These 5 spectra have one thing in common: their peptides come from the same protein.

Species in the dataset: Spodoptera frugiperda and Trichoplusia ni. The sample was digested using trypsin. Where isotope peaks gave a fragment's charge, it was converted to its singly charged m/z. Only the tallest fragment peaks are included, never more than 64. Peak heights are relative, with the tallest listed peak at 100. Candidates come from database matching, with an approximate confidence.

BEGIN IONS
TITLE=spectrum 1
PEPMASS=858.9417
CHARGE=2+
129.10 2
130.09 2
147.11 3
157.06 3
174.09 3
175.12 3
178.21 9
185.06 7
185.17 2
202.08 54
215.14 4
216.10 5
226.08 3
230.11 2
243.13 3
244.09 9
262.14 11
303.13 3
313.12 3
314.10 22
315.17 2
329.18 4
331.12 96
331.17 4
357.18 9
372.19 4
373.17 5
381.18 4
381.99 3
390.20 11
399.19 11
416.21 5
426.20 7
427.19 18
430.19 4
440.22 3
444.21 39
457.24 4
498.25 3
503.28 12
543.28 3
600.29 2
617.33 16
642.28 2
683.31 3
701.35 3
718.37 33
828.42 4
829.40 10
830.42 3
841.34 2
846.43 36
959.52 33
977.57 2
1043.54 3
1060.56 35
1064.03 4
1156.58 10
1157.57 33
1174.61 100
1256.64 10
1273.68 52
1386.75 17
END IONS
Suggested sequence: SNELVNTLQTNLQDK
Chance of being right: 0.99
Assigned peaks: 129.10 = y1-H2O+, 130.09 = y1-NH3+, 147.11 = y1+, 174.09 = a2+, 185.06 = b2-NH3+, 202.08 = b2+, 215.14 = TL internal, 216.10 = NT internal, 226.08 = NE-H2O internal, 230.11 = QT internal, 243.13 = EL internal, 244.09 = NE internal, 262.14 = y2+, 303.13 = a3+, 313.12 = b3-H2O+, 314.10 = b3-NH3+, 315.17 = VNT internal, 329.18 = NTL internal, 331.12 = b3+, 357.18 = NEL internal, 372.19 = y3-H2O+, 373.17 = y3-NH3+, 390.20 = y3+, 416.21 = a4+, 426.20 = b4-H2O+, 427.19 = b4-NH3+, 444.21 = b4+, 457.24 = NTLQ internal, 503.28 = y4+, 543.28 = b5+, 600.29 = y5-NH3+, 617.33 = y5+, 701.35 = y6-NH3+, 718.37 = y6+, 828.42 = y7-H2O+, 829.40 = y7-NH3+, 846.43 = y7+, 959.52 = y8+, 1043.54 = y9-NH3+, 1060.56 = y9+, 1157.57 = y10-NH3+, 1174.61 = y10+, 1273.68 = y11+, 1386.75 = y12+

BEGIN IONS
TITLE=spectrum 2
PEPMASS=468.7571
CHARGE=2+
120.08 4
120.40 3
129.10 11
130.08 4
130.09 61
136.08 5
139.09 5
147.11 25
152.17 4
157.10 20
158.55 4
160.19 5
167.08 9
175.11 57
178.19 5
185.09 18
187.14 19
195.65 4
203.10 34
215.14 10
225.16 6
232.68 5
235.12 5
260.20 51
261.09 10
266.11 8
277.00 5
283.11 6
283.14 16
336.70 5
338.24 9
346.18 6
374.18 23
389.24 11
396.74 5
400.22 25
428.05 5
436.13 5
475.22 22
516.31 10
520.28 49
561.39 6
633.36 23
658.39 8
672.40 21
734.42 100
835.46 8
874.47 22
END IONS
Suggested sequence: TTTIMELK
Chance of being right: 0.99
Assigned peaks: 129.10 = y1-H2O+, 130.09 = y1-NH3+, 147.11 = y1+, 175.11 = a2+, 185.09 = b2-H2O+, 187.14 = TI-CO internal, 203.10 = b2+, 215.14 = TI internal, 260.20 = y2+, 261.09 = ME internal, 374.18 = IME internal, 389.24 = y3+, 475.22 = TIME internal, 520.28 = y4+, 633.36 = y5+, 734.42 = y6+, 835.46 = y7+

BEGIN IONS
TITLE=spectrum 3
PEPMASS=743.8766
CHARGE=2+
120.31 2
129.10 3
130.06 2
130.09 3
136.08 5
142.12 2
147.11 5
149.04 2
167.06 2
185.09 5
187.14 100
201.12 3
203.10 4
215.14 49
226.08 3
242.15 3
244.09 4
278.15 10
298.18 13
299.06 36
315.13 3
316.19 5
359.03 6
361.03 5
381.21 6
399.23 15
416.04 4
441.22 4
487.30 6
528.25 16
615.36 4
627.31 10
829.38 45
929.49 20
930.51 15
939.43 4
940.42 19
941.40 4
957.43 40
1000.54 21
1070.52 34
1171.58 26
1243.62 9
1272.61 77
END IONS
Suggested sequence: TITTLQSDVSYMK
Chance of being right: 0.99
Assigned peaks: 129.10 = y1-H2O+, 130.09 = y1-NH3+, 136.08 = immonium Y, 147.11 = y1+, 185.09 = TT-H2O internal, 187.14 = a2+, 203.10 = TT internal, 215.14 = b2+, 242.15 = LQ internal, 278.15 = y2+, 298.18 = b3-H2O+, 316.19 = b3+, 399.23 = b4-H2O+, 441.22 = y3+, 528.25 = y4+, 627.31 = y5+, 829.38 = y7+, 939.43 = y8-H2O+, 940.42 = y8-NH3+, 957.43 = y8+, 1070.52 = y9+, 1171.58 = y10+, 1272.61 = y11+

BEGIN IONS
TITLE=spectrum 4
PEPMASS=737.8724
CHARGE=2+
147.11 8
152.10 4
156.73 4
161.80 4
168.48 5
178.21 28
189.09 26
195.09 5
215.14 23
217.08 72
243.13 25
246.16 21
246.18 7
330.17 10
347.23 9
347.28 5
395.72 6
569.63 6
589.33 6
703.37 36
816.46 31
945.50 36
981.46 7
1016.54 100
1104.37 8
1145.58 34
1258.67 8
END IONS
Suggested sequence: SELEAEINNQTVK
Chance of being right: 0.99
Assigned peaks: 147.11 = y1+, 189.09 = a2+, 215.14 = EL-CO internal, 217.08 = b2+, 243.13 = EL internal, 246.18 = y2+, 330.17 = b3+, 347.23 = y3+, 589.33 = y5+, 703.37 = y6+, 816.46 = y7+, 945.50 = y8+, 1016.54 = y9+, 1145.58 = y10+, 1258.67 = y11+

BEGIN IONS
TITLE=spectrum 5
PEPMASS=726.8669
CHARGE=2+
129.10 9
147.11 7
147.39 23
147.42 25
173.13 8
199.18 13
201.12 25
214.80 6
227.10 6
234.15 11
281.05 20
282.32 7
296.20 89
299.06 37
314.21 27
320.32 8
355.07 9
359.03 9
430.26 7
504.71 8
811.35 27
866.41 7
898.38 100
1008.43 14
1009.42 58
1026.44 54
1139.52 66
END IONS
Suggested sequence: LSLLQSMSDETTK
Chance of being right: 0.99
Assigned peaks: 129.10 = y1-H2O+, 147.11 = y1+, 173.13 = a2+, 201.12 = b2+, 296.20 = b3-H2O+, 314.21 = b3+, 504.71 = y9-H2O++, 811.35 = y7+, 898.38 = y8+, 1008.43 = y9-H2O+, 1009.42 = y9-NH3+, 1026.44 = y9+, 1139.52 = y10+

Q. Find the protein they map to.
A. Centromere-associated protein E-like isoform X1 (LOC113505257, A0A7E5WSC0, Trichoplusia ni).